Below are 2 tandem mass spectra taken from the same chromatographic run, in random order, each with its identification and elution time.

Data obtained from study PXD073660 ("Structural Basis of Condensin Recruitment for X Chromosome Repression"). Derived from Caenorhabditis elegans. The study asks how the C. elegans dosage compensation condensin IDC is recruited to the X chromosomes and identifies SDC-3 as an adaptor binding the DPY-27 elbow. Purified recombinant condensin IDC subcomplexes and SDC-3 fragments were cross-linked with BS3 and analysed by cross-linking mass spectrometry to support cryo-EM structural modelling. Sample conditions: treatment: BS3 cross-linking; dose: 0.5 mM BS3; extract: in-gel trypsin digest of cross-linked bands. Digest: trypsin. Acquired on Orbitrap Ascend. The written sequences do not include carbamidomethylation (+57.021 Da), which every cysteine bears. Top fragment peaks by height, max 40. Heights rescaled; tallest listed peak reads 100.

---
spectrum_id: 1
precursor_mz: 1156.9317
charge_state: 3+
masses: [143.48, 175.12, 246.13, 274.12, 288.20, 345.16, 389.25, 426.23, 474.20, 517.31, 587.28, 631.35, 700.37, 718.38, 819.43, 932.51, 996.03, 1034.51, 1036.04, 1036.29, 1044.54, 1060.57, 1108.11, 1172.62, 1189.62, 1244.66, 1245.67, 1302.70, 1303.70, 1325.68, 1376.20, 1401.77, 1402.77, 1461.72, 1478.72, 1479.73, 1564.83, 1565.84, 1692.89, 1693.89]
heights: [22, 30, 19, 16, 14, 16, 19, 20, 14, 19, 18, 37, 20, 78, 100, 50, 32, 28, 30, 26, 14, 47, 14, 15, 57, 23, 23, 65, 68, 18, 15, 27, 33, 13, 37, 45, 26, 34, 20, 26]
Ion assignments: y1 = 175.12, y2 = 288.20, y3 = 389.25, y4 = 517.31, y5 = 631.35, y6 = 718.38, y7 = 819.43, y8 = 932.51, y9 = 1060.57, y10 = 1189.62, y11 = 1302.70, y12 = 1401.77, y13 = 1564.83, y14 = 1692.89, b2 = 274.12, b3 = 345.16, b4 = 474.20, b5 = 587.28, b6 = 700.37, b9 = 1044.54, b11 = 1244.66, b13 = 1478.72, y24-17^2 = 1376.20, a2 = 246.13, int PSIQ = 426.23, b11 M+1 = 1245.67, y11 M+1 = 1303.70, y12 M+1 = 1402.77, b13 M+1 = 1479.73, y13 M+1 = 1565.84, y14 M+1 = 1693.89
Peptide: CLAEILKTDSLSM[Oxidation]PSIQYVLEQLTSNQTLR selected as M+1 (confidence 85%)
Retention time: 69.0 min

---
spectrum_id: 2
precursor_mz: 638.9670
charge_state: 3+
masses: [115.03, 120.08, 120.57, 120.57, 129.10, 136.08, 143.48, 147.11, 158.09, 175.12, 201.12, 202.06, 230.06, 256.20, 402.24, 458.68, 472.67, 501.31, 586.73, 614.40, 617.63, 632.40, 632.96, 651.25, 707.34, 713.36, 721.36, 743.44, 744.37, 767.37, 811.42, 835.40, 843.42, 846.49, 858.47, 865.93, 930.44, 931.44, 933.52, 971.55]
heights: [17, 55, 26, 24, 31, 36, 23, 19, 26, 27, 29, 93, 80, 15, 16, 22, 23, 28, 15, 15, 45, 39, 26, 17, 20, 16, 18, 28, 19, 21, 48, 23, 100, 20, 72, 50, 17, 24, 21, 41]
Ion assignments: y1 = 175.12, y3 = 402.24, y4 = 501.31, y5 = 614.40, y6 = 743.44, y7 = 858.47, y8 = 971.55, y12^2 = 721.36, y14^2 = 843.42, b2 = 230.06, b8^2 = 472.67, b10^2 = 586.73, b11^2 = 651.25, y1-17 = 158.09, y14-64^2 = 811.42, a2 = 202.06, precursor-64^3 = 617.63, precursor-18^3 = 632.96, Imm-F = 120.08
Peptide: CS[Dehydrated]PFGM[Oxidation]EHLDEIVVQR (confidence 85%)
Retention time: 50.7 min